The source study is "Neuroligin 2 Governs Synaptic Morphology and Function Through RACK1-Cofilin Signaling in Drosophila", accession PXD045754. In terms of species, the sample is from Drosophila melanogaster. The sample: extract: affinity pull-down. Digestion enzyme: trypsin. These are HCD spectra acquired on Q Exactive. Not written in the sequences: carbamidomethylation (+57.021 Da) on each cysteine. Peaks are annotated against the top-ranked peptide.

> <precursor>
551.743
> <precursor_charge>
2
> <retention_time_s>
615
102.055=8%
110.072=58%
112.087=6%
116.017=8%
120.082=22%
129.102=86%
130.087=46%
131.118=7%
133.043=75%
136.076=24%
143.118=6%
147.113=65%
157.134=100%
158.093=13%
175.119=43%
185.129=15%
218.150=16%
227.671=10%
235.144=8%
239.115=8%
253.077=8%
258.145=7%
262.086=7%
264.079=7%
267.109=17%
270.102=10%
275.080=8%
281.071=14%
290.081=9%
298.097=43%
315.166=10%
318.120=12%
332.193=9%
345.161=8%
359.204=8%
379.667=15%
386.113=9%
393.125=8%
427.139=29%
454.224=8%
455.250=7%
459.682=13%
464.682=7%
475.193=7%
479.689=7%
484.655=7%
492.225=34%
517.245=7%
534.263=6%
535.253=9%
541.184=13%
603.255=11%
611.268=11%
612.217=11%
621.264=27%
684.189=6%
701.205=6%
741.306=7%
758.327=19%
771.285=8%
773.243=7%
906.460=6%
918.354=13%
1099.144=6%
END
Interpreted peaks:
a(2) 157.134
y(1)-H2O 129.102
C(cam) immonium 133.043
y(1) 147.113
H immonium 110.072
y(1)-NH3 130.087
int. CH 298.097
y(4) 492.225
int. CHE 427.139
y(5) 621.264
y(6) 758.327
int. HE 267.109
y(2) 218.150
b(2) 185.129
y(6)++ 379.667
int. HECN 541.184
y(7) 918.354
y(7)++ 459.682
y(5)-H2O 603.255
b(5) 611.268
int. CH-CO 270.102
y(3)-NH3 315.166
int. EC 290.081
y(3) 332.193
b(3) 345.161
b(6) 771.285
int. CN 275.080
int. HE-CO 239.115
E immonium 102.055
int. EC-CO 262.086
y(4)-NH3 475.193
y(6)-NH3 741.306
Assignment: ALCHECNAK
Certainty: near certain, 99%
Modified residues: only the fixed ones | Theoretical neutral mass: 1101.4695 Da | Matched intensity: 72% | Backbone bonds with an ion: 7 of 8 | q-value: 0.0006